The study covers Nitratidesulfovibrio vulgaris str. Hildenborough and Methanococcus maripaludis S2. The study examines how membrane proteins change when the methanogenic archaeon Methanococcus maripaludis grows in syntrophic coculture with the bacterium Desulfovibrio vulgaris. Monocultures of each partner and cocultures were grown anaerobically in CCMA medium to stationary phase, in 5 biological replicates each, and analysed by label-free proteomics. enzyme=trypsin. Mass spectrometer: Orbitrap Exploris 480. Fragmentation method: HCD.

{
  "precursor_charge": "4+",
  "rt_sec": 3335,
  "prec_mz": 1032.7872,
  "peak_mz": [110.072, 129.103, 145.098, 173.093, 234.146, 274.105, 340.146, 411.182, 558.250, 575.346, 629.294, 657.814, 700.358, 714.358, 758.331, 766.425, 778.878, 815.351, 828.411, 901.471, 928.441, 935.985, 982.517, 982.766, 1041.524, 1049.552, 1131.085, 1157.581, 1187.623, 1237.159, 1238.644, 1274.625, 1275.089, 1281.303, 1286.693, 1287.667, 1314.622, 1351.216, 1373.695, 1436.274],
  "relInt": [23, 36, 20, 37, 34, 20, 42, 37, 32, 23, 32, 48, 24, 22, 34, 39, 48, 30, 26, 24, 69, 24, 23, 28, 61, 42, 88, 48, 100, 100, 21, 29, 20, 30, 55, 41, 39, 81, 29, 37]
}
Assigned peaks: 234.146 y2 +SK | 575.346 y5 +ILD | 766.425 y13 2+ | 935.985 y16 2+ +HSD | 1049.552 y18 2+ +NL | 1131.085 y19 2+ +Y | 1187.623 y20 2+ +I | 1237.159 y21 2+ +V | 1286.693 y22 2+ +V | 1351.216 y23 2+ +E | 1436.274 y25 2+ +GI | 340.146 b3 +MAH | 411.182 b4 +A | 558.250 b5 +F | 629.294 b6 +A | 758.331 b7 +E | 815.351 b8 +G | 928.441 b9 +L | 1041.524 b10 +L | 1314.622 b13 +SEG | 657.814 b13 2+ | 714.358 b14 2+ +I | 778.878 b15 2+ +E | 828.411 b16 2+ +V | 129.103 y1-H2O | 274.105 SEG internal | 110.072 immonium H
Putative peptide: MAHAFAEGLLSEGIEVVIYNLHSDERSEIVKDILDSK
Assignment confidence: 0.99
Calculated monoisotopic mass: 4127.0885 Da; Intensity explained: 77%; Bond coverage: 20 of 36; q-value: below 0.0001; Neutral mass: 4127.120 Da; Stretches of unproven order: M1-H3, S11-E12, N20-L21, H22-D24, E25-D32, I33-D35, S36-K37